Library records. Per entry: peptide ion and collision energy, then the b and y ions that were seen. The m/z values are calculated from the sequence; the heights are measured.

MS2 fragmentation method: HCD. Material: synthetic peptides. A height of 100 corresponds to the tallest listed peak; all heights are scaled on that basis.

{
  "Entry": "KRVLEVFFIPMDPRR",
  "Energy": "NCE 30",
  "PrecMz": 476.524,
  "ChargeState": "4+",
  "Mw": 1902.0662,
  "mz_array": [175.1190, 214.6400, 285.2033, 313.7029, 363.2371, 386.2001, 393.5428, 428.2728, 436.7713, 442.7422, 497.3558, 510.3055, 516.2764, 566.8475, 589.8106, 592.3310, 626.3984, 639.3448, 725.4669, 738.4076, 771.3930, 872.5353, 1019.6036, 1132.6877],
  "intensity_array": [13, 100, 1, 5, 9, 64, 2, 14, 6, 19, 1, 5, 35, 3, 34, 1, 14, 6, 10, 3, 7, 5, 6, 7],
  "label": ["y1", "y3^2+", "b2", "b5^2+", "b6^2+", "y6^2+", "y9^3+", "y3", "b7^2+", "y7^2+", "b4", "b8^2+", "y8^2+", "b9^2+", "y9^2+", "y14^3+", "b5", "y10^2+", "b6", "b12^2+", "y6", "b7", "b8", "b9"]
}

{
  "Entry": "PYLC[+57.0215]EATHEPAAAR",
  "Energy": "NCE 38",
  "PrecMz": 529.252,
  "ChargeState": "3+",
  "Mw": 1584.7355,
  "mz_array": [175.1190, 243.1452, 246.1561, 261.1234, 374.2074, 376.1959, 388.2303, 426.7198, 485.2831, 526.7596, 606.7750, 614.3256, 663.3170, 744.8486, 751.3846, 852.4323, 923.4694, 1052.5120, 1212.5426],
  "intensity_array": [44, 5, 5, 25, 8, 10, 7, 4, 100, 6, 17, 28, 14, 9, 20, 15, 15, 9, 8],
  "label": ["y1", "y5^2+", "y2", "b2", "b3", "y7^2+", "y4", "y8^2+", "y5", "y10^2+", "y11^2+", "y6", "y12^2+", "y13^2+", "y7", "y8", "y9", "y10", "y11"]
}

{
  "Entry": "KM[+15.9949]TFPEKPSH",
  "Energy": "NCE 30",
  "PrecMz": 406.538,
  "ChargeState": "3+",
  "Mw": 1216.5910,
  "mz_array": [156.0768, 170.5844, 234.6319, 243.1088, 276.1376, 340.1616, 347.6796, 377.1853, 421.2138, 468.2565, 471.7376, 524.2537, 545.2553, 597.2991, 694.3519, 750.3491, 841.4203],
  "intensity_array": [100, 3, 5, 18, 5, 72, 35, 7, 10, 20, 3, 30, 8, 11, 29, 7, 4],
  "label": ["y1", "y3^2+", "y4^2+", "y2", "b2", "y3", "y6^2+", "b3", "y7^2+", "y4", "y8^2+", "b4", "y9^2+", "y5", "y6", "b6", "y7"]
}

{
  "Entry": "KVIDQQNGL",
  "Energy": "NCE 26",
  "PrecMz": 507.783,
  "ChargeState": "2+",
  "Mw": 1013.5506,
  "mz_array": [132.1019, 189.1234, 228.1707, 292.6738, 303.1663, 341.2547, 356.7030, 413.7245, 431.2249, 442.2352, 456.2816, 559.2834, 584.3402, 674.3104, 712.3988, 787.3945, 826.4418, 883.4632, 886.4629],
  "intensity_array": [24, 50, 22, 4, 18, 100, 5, 13, 12, 48, 36, 6, 23, 13, 50, 7, 46, 43, 1],
  "label": ["y1", "y2", "b2", "b5^2+", "y3", "b3", "b6^2+", "b7^2+", "y4", "b8^2+", "b4", "y5", "b5", "y6", "b6", "y7", "b7", "b8", "y8"]
}

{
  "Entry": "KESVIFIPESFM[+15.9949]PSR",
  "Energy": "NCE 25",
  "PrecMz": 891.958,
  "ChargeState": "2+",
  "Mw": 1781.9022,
  "mz_array": [175.1190, 258.1448, 345.1768, 359.2037, 444.2453, 506.2391, 557.3293, 653.3076, 704.3978, 740.3396, 817.4818, 827.9109, 869.3822, 914.5346, 966.4349, 1043.5771, 1079.5190, 1130.6093, 1226.5874, 1277.6776, 1339.6715, 1424.7130, 1438.7399, 1525.7720, 1608.7979, 1654.8146],
  "intensity_array": [1, 5, 3, 4, 10, 1, 20, 1, 18, 4, 65, 1, 1, 1, 100, 2, 21, 1, 38, 1, 17, 2, 2, 7, 1, 3],
  "label": ["y1", "b2", "b3", "y3", "b4", "y4", "b5", "y5", "b6", "y6", "b7", "y14^2+", "y7", "b8", "y8", "b9", "y9", "b10", "y10", "b11", "y11", "b12", "y12", "y13", "b14", "y14"]
}

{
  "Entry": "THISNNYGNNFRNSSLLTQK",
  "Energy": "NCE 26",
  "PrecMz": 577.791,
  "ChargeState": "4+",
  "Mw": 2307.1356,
  "mz_array": [147.1128, 239.1139, 245.1552, 275.1714, 334.1616, 352.1979, 376.2191, 415.6932, 439.2299, 444.2039, 489.3031, 493.5952, 547.9496, 553.2729, 597.3355, 602.3872, 654.3569, 667.3158, 689.4192, 711.3784, 739.8892, 810.3691, 821.4208, 830.3792],
  "intensity_array": [3, 7, 1, 2, 8, 6, 8, 4, 3, 1, 8, 1, 3, 8, 8, 6, 11, 46, 3, 21, 100, 1, 10, 2],
  "label": ["y1", "b2", "y4^2+", "y2", "b6^2+", "b3", "y3", "b7^2+", "b4", "b8^2+", "y4", "y13^3+", "y14^3+", "b5", "y10^2+", "y5", "y11^2+", "b6", "y6", "y12^2+", "y13^2+", "b14^2+", "y14^2+", "b7"]
}

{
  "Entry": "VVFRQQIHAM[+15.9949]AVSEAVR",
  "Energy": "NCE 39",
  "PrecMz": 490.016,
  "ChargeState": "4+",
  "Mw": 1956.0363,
  "mz_array": [175.1190, 199.1441, 274.1874, 345.2245, 379.7190, 433.2326, 474.2671, 504.7905, 540.3091, 561.2991, 586.9738, 600.3137, 613.8268, 649.3453, 660.3675, 731.4046, 758.4308, 871.5148, 878.4400, 1008.5737],
  "intensity_array": [65, 11, 11, 47, 4, 3, 25, 41, 36, 100, 5, 4, 53, 11, 12, 12, 22, 25, 3, 3],
  "label": ["y1", "b2", "y2", "y3", "b6^2+", "b11^3+", "y4", "b8^2+", "b9^2+", "y5", "y15^3+", "y11^2+", "b10^2+", "b11^2+", "y6", "y7", "b6", "b7", "y8", "b8"]
}

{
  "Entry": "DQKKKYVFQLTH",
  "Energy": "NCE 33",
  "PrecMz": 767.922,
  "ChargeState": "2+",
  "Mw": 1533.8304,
  "mz_array": [156.0768, 244.0928, 257.1244, 370.2085, 372.1878, 498.2671, 500.2827, 582.3322, 583.3218, 628.3777, 639.8639, 645.3355, 646.3797, 690.3877, 710.4090, 744.4039, 791.4410, 890.5094, 907.4672, 1035.5621, 1037.5779, 1163.6571, 1165.6365, 1278.7205, 1291.7521, 1379.7682],
  "intensity_array": [100, 15, 43, 12, 3, 5, 6, 2, 5, 5, 4, 11, 9, 4, 6, 6, 4, 7, 10, 12, 3, 7, 3, 4, 2, 5],
  "label": ["y1", "b2", "y2", "y3", "b3", "y4", "b4", "y9^2+", "b9^2+", "b5", "b10^2+", "y5", "y10^2+", "b11^2+", "y11^2+", "y6", "b6", "b7", "y7", "y8", "b8", "y9", "b9", "b10", "y10", "b11"]
}

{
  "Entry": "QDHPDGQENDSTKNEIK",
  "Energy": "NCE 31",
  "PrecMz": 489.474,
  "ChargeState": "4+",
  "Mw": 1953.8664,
  "mz_array": [147.1128, 244.0928, 260.1969, 366.7162, 381.1517, 389.6594, 410.2322, 467.7456, 503.2824, 524.7671, 525.5813, 571.2676, 589.2884, 609.6099, 631.3774, 650.2529, 681.8284, 732.4250, 739.3419, 787.8683, 819.4570, 934.4840],
  "intensity_array": [83, 16, 95, 12, 33, 8, 69, 26, 37, 87, 88, 18, 100, 17, 23, 72, 43, 17, 24, 50, 19, 17],
  "label": ["y1", "b2", "y2", "y6^2+", "b3", "b7^2+", "y7^2+", "y8^2+", "y4", "y9^2+", "y14^3+", "y15^3+", "y10^2+", "y16^3+", "y5", "b6", "y12^2+", "y6", "y13^2+", "y14^2+", "y7", "y8"]
}

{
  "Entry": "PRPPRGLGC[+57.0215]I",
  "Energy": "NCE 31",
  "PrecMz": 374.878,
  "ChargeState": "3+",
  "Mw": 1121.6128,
  "mz_array": [132.1019, 254.1611, 292.1326, 302.6875, 331.1983, 351.2139, 387.7403, 416.2510, 496.2664, 831.4948],
  "intensity_array": [21, 46, 1, 11, 10, 2, 10, 100, 18, 2],
  "label": ["y1", "b2", "y2", "b5^2+", "b6^2+", "b3", "b7^2+", "b8^2+", "b9^2+", "b8"]
}

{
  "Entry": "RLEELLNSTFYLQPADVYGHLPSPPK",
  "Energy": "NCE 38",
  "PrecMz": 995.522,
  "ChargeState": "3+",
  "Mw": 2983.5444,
  "mz_array": [147.1128, 171.1128, 244.1656, 341.2183, 377.7265, 428.2504, 434.7480, 525.3031, 528.2776, 638.3872, 641.3617, 754.4457, 775.4461, 832.4676, 868.4887, 955.5208, 995.5176, 995.5309, 1056.5684, 1203.6368, 1366.7002, 1377.7162, 1479.7842, 1607.8428],
  "intensity_array": [15, 5, 36, 100, 6, 13, 11, 37, 18, 17, 47, 49, 7, 13, 20, 11, 28, 28, 37, 47, 31, 18, 12, 6],
  "label": ["y1", "y3^2+", "y2", "y3", "b6^2+", "y4", "b7^2+", "y5", "b4", "y6", "b5", "b6", "y7", "y8", "b7", "b8", "b17^2+", "y9", "b9", "b10", "b11", "y13", "b12", "b13"]
}

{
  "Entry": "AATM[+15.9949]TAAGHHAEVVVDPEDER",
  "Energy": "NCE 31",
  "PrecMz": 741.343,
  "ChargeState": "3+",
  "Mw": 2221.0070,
  "mz_array": [143.0815, 175.1190, 244.1292, 304.1616, 323.1456, 391.1646, 419.1885, 483.2165, 492.2122, 518.7351, 548.2311, 583.2564, 632.7906, 634.2865, 645.2839, 682.3248, 697.8309, 731.8590, 760.3108, 766.3604, 789.3725, 794.8712, 830.3897, 859.3792, 865.9083, 916.4321, 958.4476, 959.9336, 989.9498, 1040.4736, 1057.5160, 1186.5586, 1394.6547],
  "intensity_array": [10, 11, 11, 36, 8, 5, 3, 5, 4, 4, 3, 26, 32, 2, 100, 16, 11, 9, 24, 5, 12, 7, 16, 33, 25, 33, 26, 4, 11, 8, 9, 9, 4],
  "label": ["b2", "y1", "b3", "y2", "y5^2+", "b4", "y3", "b10^2+", "b5", "b11^2+", "y4", "b12^2+", "b13^2+", "b7", "y5", "b14^2+", "y12^2+", "b15^2+", "y6", "y13^2+", "b16^2+", "y14^2+", "y15^2+", "y7", "y16^2+", "y17^2+", "y8", "b19^2+", "y18^2+", "y19^2+", "y9", "y10", "y12"]
}

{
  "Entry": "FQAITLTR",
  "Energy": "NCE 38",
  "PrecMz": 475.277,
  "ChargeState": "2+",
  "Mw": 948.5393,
  "mz_array": [175.1190, 276.1343, 276.1666, 347.1714, 389.2507, 490.2984, 603.3824, 674.4196, 802.4781],
  "intensity_array": [27, 35, 7, 12, 8, 35, 30, 100, 10],
  "label": ["y1", "b2", "y2", "b3", "y3", "y4", "y5", "y6", "y7"]
}

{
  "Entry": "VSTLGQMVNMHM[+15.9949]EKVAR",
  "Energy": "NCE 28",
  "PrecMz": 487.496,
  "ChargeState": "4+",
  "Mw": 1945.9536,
  "mz_array": [175.1190, 187.1077, 246.1561, 288.1554, 345.2245, 375.2024, 377.8514, 443.7318, 454.5544, 473.3195, 497.2406, 509.2520, 516.2477, 553.9424, 566.2735, 586.3195, 587.6250, 602.3621, 615.8077, 616.6357, 681.3279, 717.3600, 745.3572, 749.3975, 773.8680, 830.4100, 886.4564, 1017.4968, 1131.5398],
  "intensity_array": [8, 20, 2, 1, 3, 2, 2, 17, 5, 3, 3, 14, 15, 21, 58, 6, 2, 6, 43, 8, 66, 2, 13, 5, 100, 19, 6, 2, 5],
  "label": ["y1", "b2", "y2", "b3", "y3", "y6^2+", "y9^3+", "y7^2+", "y11^3+", "y4", "y12^3+", "y8^2+", "y13^3+", "y14^3+", "y9^2+", "b6", "y15^3+", "y5", "y10^2+", "y16^3+", "y11^2+", "b7", "y12^2+", "y6", "y13^2+", "y14^2+", "y7", "y8", "y9"]
}